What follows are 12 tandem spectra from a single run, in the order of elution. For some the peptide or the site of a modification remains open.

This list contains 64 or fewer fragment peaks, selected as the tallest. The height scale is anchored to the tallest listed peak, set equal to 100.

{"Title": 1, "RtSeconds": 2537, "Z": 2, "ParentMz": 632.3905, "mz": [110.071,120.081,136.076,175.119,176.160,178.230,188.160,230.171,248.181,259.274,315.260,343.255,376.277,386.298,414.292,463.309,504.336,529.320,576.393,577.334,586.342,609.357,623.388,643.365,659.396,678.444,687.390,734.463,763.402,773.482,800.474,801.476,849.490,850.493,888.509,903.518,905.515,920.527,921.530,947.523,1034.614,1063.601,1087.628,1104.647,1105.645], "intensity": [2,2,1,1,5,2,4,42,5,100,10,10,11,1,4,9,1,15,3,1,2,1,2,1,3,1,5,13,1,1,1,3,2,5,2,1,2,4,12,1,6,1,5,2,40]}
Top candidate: [TMT6plex]-IADGTLSK[TMT6plex] via the M+1 peak
How sure: 99%
Assigned peaks:
* 376.277 = y1
* 463.309 = y2
* 576.393 = y3
* 734.463 = y5
* 849.490 = y6
* 920.527 = y7
* 343.255 = b1
* 414.292 = b2
* 529.320 = b3
* 586.342 = b4
* 687.390 = b5
* 800.474 = b6
* 315.260 = a1
* 386.298 = a2
* 659.396 = a5
* 230.171 = cleaved tag
* 801.476 = b6 iso1
* 850.493 = y6 iso1
* 921.530 = y7 iso1

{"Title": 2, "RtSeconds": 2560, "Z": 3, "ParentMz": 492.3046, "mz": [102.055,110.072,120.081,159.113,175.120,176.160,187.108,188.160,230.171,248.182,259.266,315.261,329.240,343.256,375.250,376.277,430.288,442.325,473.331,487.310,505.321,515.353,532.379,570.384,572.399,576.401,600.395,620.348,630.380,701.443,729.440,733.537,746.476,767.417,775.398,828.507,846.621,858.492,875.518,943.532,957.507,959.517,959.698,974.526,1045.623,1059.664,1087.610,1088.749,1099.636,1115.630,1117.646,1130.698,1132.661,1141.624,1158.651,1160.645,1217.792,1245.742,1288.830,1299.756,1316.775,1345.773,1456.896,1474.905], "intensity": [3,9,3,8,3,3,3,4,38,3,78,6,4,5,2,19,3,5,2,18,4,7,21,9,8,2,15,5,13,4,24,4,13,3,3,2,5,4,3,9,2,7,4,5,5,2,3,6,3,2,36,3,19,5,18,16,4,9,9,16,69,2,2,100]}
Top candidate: [TMT6plex]-LSGIEVN[Deamidated]RK[TMT6plex]
How sure: 99%
Assigned peaks:
* 376.277 = y1
* 532.379 = y2
* 746.476 = y4
* 875.518 = y5
* 1045.623 = y7
* 1132.661 = y8
* 343.256 = b1
* 430.288 = b2
* 487.310 = b3
* 600.395 = b4
* 729.440 = b5
* 828.507 = b6
* 943.532 = b7
* 1099.636 = b8
* 515.353 = y2-NH3
* 630.380 = y3-NH3
* 858.492 = y5-NH3
* 1115.630 = y8-NH3
* 315.261 = a1
* 572.399 = a4
* 701.443 = a5
* 1474.905 = p
* 102.055 = imm(E)
* 230.171 = cleaved tag

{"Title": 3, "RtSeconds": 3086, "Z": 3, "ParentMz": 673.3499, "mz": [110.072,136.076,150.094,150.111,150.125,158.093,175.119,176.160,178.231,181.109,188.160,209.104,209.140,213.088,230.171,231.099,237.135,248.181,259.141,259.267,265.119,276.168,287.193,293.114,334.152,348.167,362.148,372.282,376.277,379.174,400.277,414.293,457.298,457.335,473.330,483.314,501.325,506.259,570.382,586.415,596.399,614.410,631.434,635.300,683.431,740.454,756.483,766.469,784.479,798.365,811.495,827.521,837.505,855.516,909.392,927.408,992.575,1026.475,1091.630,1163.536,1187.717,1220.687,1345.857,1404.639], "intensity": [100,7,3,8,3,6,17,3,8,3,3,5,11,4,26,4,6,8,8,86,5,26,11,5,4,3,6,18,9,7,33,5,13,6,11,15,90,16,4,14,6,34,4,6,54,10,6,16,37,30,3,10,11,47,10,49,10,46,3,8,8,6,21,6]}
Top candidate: [TMT6plex]-GITIS[Dehydrated]TAHVEYETETR
How sure: 50%
Other candidates: [TMT6plex]-GITIST[Dehydrated]AHVEYETETR (confidence 40%)
Assigned peaks for the first candidate:
* 175.119 = y1
* 276.168 = y2
* 506.259 = y4
* 635.300 = y5
* 798.365 = y6
* 927.408 = y7
* 1026.475 = y8
* 1163.536 = y9
* 1404.639 = y12
* 287.193 = b1
* 400.277 = b2
* 501.325 = b3
* 614.410 = b4
* 683.431 = b5
* 784.479 = b6
* 855.516 = b7
* 992.575 = b8
* 1220.687 = b10
* 158.093 = y1-NH3
* 259.141 = y2-NH3
* 909.392 = y7-H2O
* 483.314 = b3-H2O
* 596.399 = b4-H2O
* 766.469 = b6-H2O
* 837.505 = b7-H2O
* 372.282 = a2
* 473.330 = a3
* 586.415 = a4
* 756.483 = a6
* 827.521 = a7
* 181.109 = AH-CO internal
* 209.104 = AH internal
* 209.140 = HV-CO internal
* 213.088 = ET-H2O internal
* 231.099 = ET internal
* 237.135 = HV internal
* 265.119 = EY-CO internal
* 293.114 = EY internal
* 379.174 = S[Dehydrated]TAH internal
* 110.072 = imm(H)
* 136.076 = imm(Y)
* 230.171 = cleaved tag

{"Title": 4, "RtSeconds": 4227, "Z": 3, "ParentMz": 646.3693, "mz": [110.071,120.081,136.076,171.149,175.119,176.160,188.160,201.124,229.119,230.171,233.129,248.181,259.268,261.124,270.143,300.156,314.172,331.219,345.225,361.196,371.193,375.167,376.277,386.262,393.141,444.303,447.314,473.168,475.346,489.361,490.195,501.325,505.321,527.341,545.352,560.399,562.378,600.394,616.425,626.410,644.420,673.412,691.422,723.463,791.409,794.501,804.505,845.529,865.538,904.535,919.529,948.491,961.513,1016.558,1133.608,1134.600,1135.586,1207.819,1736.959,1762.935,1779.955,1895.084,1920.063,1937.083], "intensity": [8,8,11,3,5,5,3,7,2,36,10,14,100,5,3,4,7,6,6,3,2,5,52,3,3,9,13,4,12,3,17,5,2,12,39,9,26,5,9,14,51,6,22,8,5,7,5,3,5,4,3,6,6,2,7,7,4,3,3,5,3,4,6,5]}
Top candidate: [TMT6plex]-TITVPYNDLESVK[TMT6plex]
How sure: 99%
Assigned peaks:
* 376.277 = y1
* 475.346 = y2
* 562.378 = y3
* 691.422 = y4
* 804.505 = y5
* 919.529 = y6
* 331.219 = b1
* 444.303 = b2
* 545.352 = b3
* 644.420 = b4
* 904.535 = b6
* 1133.608 = b8
* 673.412 = y4-H2O
* 1016.558 = y7-NH3
* 527.341 = b3-H2O
* 626.410 = b4-H2O
* 723.463 = b5-H2O
* 616.425 = a4
* 201.124 = TV internal
* 229.119 = DL internal
* 233.129 = PY-CO internal
* 261.124 = PY internal
* 375.167 = PYN internal
* 393.141 = YND internal
* 490.195 = PYND internal
* 136.076 = imm(Y)
* 230.171 = cleaved tag

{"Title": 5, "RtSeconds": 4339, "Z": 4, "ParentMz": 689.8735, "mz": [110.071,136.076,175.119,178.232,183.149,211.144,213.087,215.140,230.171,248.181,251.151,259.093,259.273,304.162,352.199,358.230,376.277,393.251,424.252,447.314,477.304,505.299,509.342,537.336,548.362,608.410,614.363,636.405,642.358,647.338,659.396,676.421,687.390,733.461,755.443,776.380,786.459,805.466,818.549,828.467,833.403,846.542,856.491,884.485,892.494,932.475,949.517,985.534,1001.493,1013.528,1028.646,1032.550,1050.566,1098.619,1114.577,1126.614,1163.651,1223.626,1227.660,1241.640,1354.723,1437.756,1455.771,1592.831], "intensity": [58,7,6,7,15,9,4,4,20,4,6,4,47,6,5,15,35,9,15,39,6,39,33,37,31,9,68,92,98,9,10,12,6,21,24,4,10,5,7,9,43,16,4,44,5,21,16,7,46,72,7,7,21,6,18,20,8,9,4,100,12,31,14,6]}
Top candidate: [TMT6plex]-QFHIEEIDLTHLTGSEQTAK[TMT6plex] via the M+1 peak
How sure: 99%
Assigned peaks:
* 376.277 = y1
* 447.314 = y2
* 548.362 = y3
* 676.421 = y4
* 805.466 = y5
* 892.494 = y6
* 949.517 = y7
* 1050.566 = y8
* 1163.651 = y9
* 358.230 = b1
* 505.299 = b2
* 642.358 = b3
* 755.443 = b4
* 884.485 = b5
* 1013.528 = b6
* 1126.614 = b7
* 1241.640 = b8
* 1354.723 = b9
* 1455.771 = b10
* 1592.831 = b11
* 659.396 = y4-NH3
* 1032.550 = y8-H2O
* 1223.626 = b8-H2O
* 1437.756 = b10-H2O
* 477.304 = a2
* 614.363 = a3
* 856.491 = a5
* 985.534 = a6
* 1098.619 = a7
* 215.140 = LT internal
* 251.151 = HI internal
* 259.093 = EE internal
* 352.199 = LTH internal
* 110.071 = imm(H)
* 230.171 = cleaved tag

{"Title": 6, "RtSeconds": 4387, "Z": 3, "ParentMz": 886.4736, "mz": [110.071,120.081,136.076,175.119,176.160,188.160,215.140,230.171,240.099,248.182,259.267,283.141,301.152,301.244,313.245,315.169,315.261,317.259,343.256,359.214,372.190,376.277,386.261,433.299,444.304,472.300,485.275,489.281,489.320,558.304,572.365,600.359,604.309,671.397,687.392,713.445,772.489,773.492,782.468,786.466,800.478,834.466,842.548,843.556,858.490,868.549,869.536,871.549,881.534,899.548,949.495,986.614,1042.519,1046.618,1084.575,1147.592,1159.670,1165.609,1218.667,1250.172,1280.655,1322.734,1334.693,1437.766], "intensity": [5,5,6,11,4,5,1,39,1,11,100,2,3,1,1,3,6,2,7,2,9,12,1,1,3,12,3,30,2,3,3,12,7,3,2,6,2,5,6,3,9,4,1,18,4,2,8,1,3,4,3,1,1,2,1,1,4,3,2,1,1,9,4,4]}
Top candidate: [TMT6plex]-LEQLSVFGN[Deamidated]DYPTK[TMT6plex]DGTGVR via the M+2 peak
How sure: 90%
Assigned peaks:
* 175.119 = y1
* 489.281 = y5
* 604.309 = y6
* 1159.670 = y9
* 1322.734 = y10
* 1437.766 = y11
* 343.256 = b1
* 472.300 = b2
* 600.359 = b3
* 713.445 = b4
* 800.478 = b5
* 899.548 = b6
* 1046.618 = b7
* 1218.667 = b9
* 782.468 = b5-H2O
* 881.534 = b6-H2O
* 315.261 = a1
* 444.304 = a2
* 572.365 = a3
* 871.549 = a6
* 315.169 = GTGV internal
* 671.397 = PTK[TMT6plex]D internal
* 120.081 = imm(F)
* 136.076 = imm(Y)
* 230.171 = cleaved tag

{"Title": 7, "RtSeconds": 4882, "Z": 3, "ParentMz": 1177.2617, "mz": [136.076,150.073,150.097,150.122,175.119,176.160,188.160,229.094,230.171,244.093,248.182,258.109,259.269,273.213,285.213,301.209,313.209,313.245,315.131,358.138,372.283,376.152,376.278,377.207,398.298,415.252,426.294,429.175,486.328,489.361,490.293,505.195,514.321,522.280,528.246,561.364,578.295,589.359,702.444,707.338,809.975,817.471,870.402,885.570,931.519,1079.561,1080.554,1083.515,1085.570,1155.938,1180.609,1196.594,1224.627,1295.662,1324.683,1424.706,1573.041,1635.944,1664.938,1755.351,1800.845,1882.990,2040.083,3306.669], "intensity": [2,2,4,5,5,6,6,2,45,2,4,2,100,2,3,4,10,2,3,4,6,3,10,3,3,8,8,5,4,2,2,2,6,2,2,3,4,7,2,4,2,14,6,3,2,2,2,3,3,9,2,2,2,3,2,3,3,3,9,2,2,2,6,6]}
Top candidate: [TMT6plex]-M[Oxidation]IYLDNSSTTK[TMT6plex]PYDEVLNVYEQTSSR via the M+2 peak
How sure: 85%
Other candidates: something unlisted (confidence 15%)
Assigned peaks:
* 175.119 = y1
* 578.295 = y5
* 707.338 = y6
* 870.402 = y7
* 1083.515 = y9
* 1196.594 = y10
* 1295.662 = y11
* 1424.706 = y12
* 377.207 = b1
* 490.293 = b2
* 426.294 = b2-CH4SO
* 589.359 = b3-CH4SO
* 702.444 = b4-CH4SO
* 817.471 = b5-CH4SO
* 931.519 = b6-CH4SO
* 1664.938 = b11-CH4SO
* 2040.083 = b14-CH4SO
* 136.076 = imm(Y)
* 230.171 = cleaved tag

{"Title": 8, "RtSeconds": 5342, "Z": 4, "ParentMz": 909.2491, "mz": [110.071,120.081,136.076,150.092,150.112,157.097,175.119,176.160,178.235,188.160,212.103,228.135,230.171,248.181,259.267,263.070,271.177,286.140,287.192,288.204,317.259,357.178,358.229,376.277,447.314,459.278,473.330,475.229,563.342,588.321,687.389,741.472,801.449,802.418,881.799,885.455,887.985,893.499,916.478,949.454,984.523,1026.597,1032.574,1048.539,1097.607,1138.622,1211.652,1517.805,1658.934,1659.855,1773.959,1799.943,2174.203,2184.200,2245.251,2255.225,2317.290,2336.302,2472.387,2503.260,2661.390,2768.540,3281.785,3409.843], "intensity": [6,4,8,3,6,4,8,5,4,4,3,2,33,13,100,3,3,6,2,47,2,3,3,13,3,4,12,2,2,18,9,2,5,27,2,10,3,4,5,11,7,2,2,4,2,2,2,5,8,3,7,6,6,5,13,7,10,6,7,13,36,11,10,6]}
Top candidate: [TMT6plex]-GATEVDM[Oxidation]VINIAALK[TMT6plex]DK[TMT6plex]EDDVVEADIR via the M+1 peak
How sure: 98%
Assigned peaks:
* 175.119 = y1
* 288.204 = y2
* 801.449 = y7
* 916.478 = y8
* 1517.805 = y11
* 2174.203 = y15
* 2245.251 = y16
* 2472.387 = y18
* 287.192 = b1
* 358.229 = b2
* 459.278 = b3
* 588.321 = b4
* 687.389 = b5
* 802.418 = b6
* 949.454 = b7
* 271.177 = y2-NH3
* 885.455 = b7-CH4SO
* 984.523 = b8-CH4SO
* 1097.607 = b9-CH4SO
* 1211.652 = b10-CH4SO
* 2768.540 = b20-CH4SO
* 3281.785 = b25-CH4SO
* 230.171 = cleaved tag

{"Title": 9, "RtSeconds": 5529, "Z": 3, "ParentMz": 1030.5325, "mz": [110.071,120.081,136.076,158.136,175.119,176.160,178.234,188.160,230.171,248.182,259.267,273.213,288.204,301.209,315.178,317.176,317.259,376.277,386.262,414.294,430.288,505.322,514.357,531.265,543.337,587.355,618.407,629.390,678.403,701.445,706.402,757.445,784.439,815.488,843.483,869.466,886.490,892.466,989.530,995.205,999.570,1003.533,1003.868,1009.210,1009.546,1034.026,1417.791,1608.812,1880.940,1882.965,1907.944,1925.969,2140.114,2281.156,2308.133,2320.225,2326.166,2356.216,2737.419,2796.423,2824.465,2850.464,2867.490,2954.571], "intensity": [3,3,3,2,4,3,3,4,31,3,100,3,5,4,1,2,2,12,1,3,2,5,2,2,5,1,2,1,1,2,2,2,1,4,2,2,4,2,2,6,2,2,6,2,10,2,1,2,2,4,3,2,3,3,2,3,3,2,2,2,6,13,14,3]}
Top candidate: [TMT6plex]-ALEYPLGQELQDK[TMT6plex]FENM[Oxidation]GIEIR, carrying a sodium ion in place of a proton (+21.982 Da) at an undetermined site
How sure: 40%
Other candidates: something unlisted (confidence 60%)
Assigned peaks:
* 175.119 = y1
* 288.204 = y2
* 587.355 = y5
* 301.209 = b1
* 414.294 = b2
* 543.337 = b3
* 706.402 = b4
* 1608.812 = b12
* 2356.216 = b16
* 784.439 = y7-CH4SO
* 2320.225 = y18-CH4SO
* 273.213 = a1
* 678.403 = a4
* 1009.210 = p-CH4SO³⁺
* 120.081 = imm(F)
* 136.076 = imm(Y)
* 230.171 = cleaved tag

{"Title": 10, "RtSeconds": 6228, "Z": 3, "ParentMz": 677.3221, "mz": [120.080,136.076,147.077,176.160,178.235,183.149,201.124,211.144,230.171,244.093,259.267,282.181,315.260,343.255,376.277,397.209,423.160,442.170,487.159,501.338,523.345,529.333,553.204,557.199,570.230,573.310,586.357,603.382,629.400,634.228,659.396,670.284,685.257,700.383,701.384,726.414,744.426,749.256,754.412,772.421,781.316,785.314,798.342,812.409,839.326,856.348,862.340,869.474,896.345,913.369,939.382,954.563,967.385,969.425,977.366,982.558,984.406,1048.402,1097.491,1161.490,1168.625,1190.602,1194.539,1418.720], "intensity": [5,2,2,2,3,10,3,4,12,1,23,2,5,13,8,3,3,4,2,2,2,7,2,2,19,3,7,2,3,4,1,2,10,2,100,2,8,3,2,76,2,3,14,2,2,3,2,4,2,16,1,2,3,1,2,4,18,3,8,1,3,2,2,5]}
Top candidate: [TMT6plex]-LWGDAPLADLDFGM[Oxidation]NQ with a sodium ion in place of a proton (+21.982 Da); the site is not settled
How sure: 90%
Assigned peaks:
* 147.077 = y1
* 749.256 = y6
* 862.340 = y7
* 977.366 = y8
* 1048.402 = y9
* 1161.490 = y10
* 343.255 = b1
* 529.333 = b2
* 586.357 = b3
* 701.384 = b4
* 772.421 = b5
* 869.474 = b6
* 982.558 = b7
* 1168.625 = b9
* 1418.720 = b11
* 244.093 = y2-NH3
* 685.257 = y6-CH4SO
* 798.342 = y7-CH4SO
* 913.369 = y8-CH4SO
* 984.406 = y9-CH4SO
* 1097.491 = y10-CH4SO
* 1194.539 = y11-CH4SO
* 754.412 = b5-H2O
* 315.260 = a1
* 501.338 = a2
* 744.426 = a5
* 954.563 = a7
* 183.149 = PL-CO internal
* 211.144 = PL internal
* 282.181 = APL internal
* 397.209 = DAPL internal
* 120.080 = imm(F)
* 230.171 = cleaved tag

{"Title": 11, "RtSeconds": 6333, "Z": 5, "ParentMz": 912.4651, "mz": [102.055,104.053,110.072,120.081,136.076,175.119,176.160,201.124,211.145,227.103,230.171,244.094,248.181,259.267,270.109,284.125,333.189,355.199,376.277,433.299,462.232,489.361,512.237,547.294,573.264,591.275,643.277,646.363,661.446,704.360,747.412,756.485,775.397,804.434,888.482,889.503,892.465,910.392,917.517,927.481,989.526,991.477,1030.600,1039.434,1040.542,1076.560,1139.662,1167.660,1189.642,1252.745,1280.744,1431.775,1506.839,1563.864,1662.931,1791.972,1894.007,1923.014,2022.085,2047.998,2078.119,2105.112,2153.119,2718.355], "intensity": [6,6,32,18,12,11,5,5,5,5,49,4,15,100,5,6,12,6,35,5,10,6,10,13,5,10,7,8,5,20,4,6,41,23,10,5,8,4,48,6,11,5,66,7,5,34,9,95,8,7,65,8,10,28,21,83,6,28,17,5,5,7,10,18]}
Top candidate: [TMT6plex]-TTDVTGIIHLPEGVEMVMPGDNTEM[Oxidation]NVELISTIAIEEGTR via the M+1 peak
How sure: 70%
Other candidates: [TMT6plex]-TTDVTGIIHLPEGVEMVM[Oxidation]PGDNTEMNVELISTIAIEEGTR via the M+1 peak (confidence 15%); [TMT6plex]-TTDVTGIIHLPEGVEMVMPGDN[Deamidated]TEM[Oxidation]NVELISTIAIEEGTR (confidence 5%); [TMT6plex]-TTDVTGIIHLPEGVEMVMPGDNTEM[Oxidation]N[Deamidated]VELISTIAIEEGTR (confidence 5%)
Assigned peaks for the first candidate:
* 175.119 = y1
* 333.189 = y3
* 462.232 = y4
* 591.275 = y5
* 704.360 = y6
* 775.397 = y7
* 888.482 = y8
* 989.526 = y9
* 1076.560 = y10
* 1189.642 = y11
* 1431.775 = y13
* 547.294 = b3
* 646.363 = b4
* 747.412 = b5
* 804.434 = b6
* 917.517 = b7
* 1030.600 = b8
* 1167.660 = b9
* 1280.744 = b10
* 1506.839 = b12
* 1563.864 = b13
* 1662.931 = b14
* 1791.972 = b15
* 1923.014 = b16
* 2022.085 = b17
* 2153.119 = b18
* 573.264 = y5-H2O
* 1139.662 = a9
* 1252.745 = a10
* 201.124 = VT internal
* 211.145 = LP internal
* 227.103 = PE internal
* 270.109 = PGD internal
* 284.125 = PEG internal
* 512.237 = PEGVE internal
* 643.277 = PEGVEM internal
* 102.055 = imm(E)
* 104.053 = imm(M)
* 110.072 = imm(H)
* 230.171 = cleaved tag

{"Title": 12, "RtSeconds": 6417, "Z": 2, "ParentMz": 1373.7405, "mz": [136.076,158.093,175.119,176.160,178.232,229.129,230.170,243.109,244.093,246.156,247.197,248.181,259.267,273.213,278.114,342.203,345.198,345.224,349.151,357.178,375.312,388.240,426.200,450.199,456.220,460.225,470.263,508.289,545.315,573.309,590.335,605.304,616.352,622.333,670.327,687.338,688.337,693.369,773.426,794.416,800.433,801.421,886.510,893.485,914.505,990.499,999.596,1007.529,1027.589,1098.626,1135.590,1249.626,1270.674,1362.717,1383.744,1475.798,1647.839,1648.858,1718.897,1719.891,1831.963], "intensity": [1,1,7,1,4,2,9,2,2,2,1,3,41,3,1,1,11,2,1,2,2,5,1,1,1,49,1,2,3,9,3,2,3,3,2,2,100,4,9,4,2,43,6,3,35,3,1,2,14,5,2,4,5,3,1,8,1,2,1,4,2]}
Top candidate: [TMT6plex]-DDIDLLLAGDLLNQNVTANYVAR via the M+1 peak
How sure: 99%
Assigned peaks:
* 175.119 = y1
* 246.156 = y2
* 345.224 = y3
* 508.289 = y4
* 622.333 = y5
* 693.369 = y6
* 794.416 = y7
* 893.485 = y8
* 1007.529 = y9
* 1135.590 = y10
* 1249.626 = y11
* 1362.717 = y12
* 1475.798 = y13
* 1647.839 = y15
* 1718.897 = y16
* 1831.963 = y17
* 345.198 = b1
* 460.225 = b2
* 573.309 = b3
* 688.337 = b4
* 801.421 = b5
* 914.505 = b6
* 1027.589 = b7
* 1098.626 = b8
* 1270.674 = b10
* 158.093 = y1-NH3
* 229.129 = y2-NH3
* 605.304 = y5-NH3
* 990.499 = y9-NH3
* 670.327 = b4-H2O
* 545.315 = a3
* 773.426 = a5
* 886.510 = a6
* 999.596 = a7
* 243.109 = NQ internal
* 244.093 = AGD internal
* 278.114 = NY internal
* 342.203 = IDL internal
* 349.151 = ANY internal
* 357.178 = LAGD internal
* 450.199 = TANY internal
* 456.220 = NQNV internal
* 136.076 = imm(Y)
* 230.170 = cleaved tag
* 1719.891 = y16 iso1

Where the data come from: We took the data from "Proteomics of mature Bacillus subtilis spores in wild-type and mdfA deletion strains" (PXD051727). This sample is of Bacillus subtilis PY79 origin. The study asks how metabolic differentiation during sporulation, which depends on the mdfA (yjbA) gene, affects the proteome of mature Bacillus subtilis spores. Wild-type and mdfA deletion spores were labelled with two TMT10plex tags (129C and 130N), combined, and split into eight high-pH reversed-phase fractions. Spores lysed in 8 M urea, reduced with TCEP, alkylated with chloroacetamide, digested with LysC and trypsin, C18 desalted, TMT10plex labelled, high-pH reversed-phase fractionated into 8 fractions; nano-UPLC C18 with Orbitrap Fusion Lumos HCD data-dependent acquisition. Experimental condition: strain: PY79; material: mature spores; extract: high pH reversed-phase peptide fraction; fraction: 4. The digest was prepared with trypsin.